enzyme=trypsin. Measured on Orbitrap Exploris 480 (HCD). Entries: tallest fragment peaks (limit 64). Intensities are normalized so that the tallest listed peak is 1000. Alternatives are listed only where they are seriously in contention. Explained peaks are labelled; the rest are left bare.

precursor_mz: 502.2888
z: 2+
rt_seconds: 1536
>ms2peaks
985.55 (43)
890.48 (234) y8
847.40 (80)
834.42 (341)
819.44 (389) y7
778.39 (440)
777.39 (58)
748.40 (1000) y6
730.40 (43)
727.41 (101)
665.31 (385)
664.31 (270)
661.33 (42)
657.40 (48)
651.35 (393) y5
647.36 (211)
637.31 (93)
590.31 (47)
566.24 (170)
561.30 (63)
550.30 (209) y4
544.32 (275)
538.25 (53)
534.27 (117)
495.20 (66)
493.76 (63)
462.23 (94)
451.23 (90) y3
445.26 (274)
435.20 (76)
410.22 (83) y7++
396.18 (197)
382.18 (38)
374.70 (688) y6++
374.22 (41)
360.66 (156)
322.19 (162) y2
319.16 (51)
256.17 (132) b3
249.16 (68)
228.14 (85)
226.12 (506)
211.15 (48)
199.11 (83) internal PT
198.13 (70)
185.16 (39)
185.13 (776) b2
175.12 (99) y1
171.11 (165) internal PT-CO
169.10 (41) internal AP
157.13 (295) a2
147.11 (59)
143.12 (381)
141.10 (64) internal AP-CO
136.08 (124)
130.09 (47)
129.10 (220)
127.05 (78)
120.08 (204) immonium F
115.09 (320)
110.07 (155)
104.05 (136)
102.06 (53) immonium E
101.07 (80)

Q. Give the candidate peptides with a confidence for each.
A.
- LAAPTVEFR, strong

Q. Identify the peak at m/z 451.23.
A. That peak, m/z 451.23, is y3: the last 3 residues (EFR), charge 1+.

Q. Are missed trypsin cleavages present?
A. No site was missed.

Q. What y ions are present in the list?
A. y1, y2, y3, y4, y5, y6, y7 and y8.